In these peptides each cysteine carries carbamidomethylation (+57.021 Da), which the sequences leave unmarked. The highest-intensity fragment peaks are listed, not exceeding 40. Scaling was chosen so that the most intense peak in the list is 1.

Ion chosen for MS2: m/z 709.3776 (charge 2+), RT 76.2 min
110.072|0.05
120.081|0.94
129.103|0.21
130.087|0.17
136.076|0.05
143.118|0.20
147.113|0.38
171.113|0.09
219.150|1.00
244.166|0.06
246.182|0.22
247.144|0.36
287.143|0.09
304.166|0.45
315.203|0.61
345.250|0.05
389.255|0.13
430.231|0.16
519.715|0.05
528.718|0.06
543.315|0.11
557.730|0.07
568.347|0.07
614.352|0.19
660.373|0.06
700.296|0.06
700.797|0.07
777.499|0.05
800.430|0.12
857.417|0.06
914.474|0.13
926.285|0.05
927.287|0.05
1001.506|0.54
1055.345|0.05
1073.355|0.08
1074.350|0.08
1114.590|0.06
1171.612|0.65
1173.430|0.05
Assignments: y1 +K at 147.113; y3 +PA at 315.203; y4 +D at 430.231; y5 +L at 543.315; y6 +A at 614.352; y7 +W at 800.430; y8 +N at 914.474; y9 +S at 1001.506; y10 +I at 1114.590; y11 +G at 1171.612; b2 +FV at 247.144; b3 +G at 304.166; y1-H2O at 129.103; y1-NH3 at 130.087; a2 at 219.150; int GI-CO at 143.118; int GI at 171.113; immonium F at 120.081
Best hit: FVGISNWALDPAK [99%]
Calculated monoisotopic mass: 1416.7402 Da | Intensity explained: 80% | Bonds covered: 10 of 12 | Neutral mass: 1416.741 Da | Order not shown by the fragments: F1-V2, P11-A12

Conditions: The origin of the sample is Homo sapiens. Sample details: material: kidney tissue; method: LC-MS/MS, Q Exactive HF. Fragmentation mode: HCD.